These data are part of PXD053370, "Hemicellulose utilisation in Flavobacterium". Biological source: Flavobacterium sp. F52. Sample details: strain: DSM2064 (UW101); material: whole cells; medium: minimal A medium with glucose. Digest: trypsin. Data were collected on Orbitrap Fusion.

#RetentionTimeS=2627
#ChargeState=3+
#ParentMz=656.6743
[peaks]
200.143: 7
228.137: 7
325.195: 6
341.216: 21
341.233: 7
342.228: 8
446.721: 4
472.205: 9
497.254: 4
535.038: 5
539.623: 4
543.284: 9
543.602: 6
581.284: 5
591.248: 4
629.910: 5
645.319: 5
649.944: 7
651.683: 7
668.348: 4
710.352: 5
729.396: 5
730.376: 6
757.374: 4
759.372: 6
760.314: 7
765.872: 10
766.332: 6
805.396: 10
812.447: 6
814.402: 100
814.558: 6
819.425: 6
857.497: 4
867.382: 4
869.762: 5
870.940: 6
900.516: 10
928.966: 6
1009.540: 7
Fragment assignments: 668.348 = y5, 1009.540 = y8, 765.872 = y13^2+, 814.402 = y14^2+, 870.940 = y15^2+, 228.137 = b2, 341.216 = b3, 757.374 = y13-NH3^2+, 805.396 = y14-H2O^2+, 200.143 = a2, 472.205 = PSATD internal
Candidates, best first:
  NLIPSATDFDIIDKFMK, 90%
Modifications: none
Elemental formula: C90H142N20O27S
Monoisotopic mass: 1967.0074 Da
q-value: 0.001
Precursor neutral mass: 1967.001 Da